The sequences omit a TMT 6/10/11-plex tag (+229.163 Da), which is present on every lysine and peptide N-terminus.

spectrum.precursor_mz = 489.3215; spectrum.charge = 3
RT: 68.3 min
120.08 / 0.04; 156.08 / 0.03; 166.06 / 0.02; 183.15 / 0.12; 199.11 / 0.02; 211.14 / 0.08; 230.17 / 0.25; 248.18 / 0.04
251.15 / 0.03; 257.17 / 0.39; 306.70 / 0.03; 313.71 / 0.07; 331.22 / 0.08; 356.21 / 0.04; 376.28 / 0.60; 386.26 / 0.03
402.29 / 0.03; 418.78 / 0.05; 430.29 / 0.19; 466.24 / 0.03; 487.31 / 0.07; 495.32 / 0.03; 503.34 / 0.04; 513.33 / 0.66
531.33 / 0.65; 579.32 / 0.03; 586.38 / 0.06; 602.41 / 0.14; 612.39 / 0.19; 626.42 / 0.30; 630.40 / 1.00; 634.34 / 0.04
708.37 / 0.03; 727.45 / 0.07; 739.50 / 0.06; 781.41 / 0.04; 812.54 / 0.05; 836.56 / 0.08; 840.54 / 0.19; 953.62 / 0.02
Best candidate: TVTVPIIHK
How sure: 0.99
PTMs: only the fixed ones | Molecular formula: C63[13C]8H122N14[15N]2O16 | Precursor mass error: -0.5 ppm | Share of listed intensity explained: 91% | Backbone bonds with an ion: 8 of 8 | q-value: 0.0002 | Measured neutral mass: 1464.943 Da | Order not shown by the fragments: none
Labelled peaks: internal-PI-CO 183.15, internal-PI 211.14, tag ion 230.17, internal-IH 251.15, y2++ 257.17, y3++ 313.71, b1 331.22, y1 376.28, a2 402.29, y5++ 418.78, b2 430.29, y2-H2O 495.32, a3 503.34, y2 513.33, b3 531.33, a4 602.41, b4-H2O 612.39, y3 626.42, b4 630.40, b5 727.45, y4 739.50, a6 812.54, y5 836.56, b6 840.54, b7 953.62

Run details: Biological source: Drosophila melanogaster. Sample conditions: run type: fraction series; strain: w1118; material: thorax (skeletal muscle), male; mixed conditions: age 1 week and 8 weeks; fraction: 8. The enzyme used for digestion was trypsin. Instrument = Orbitrap Fusion; fragmentation = HCD.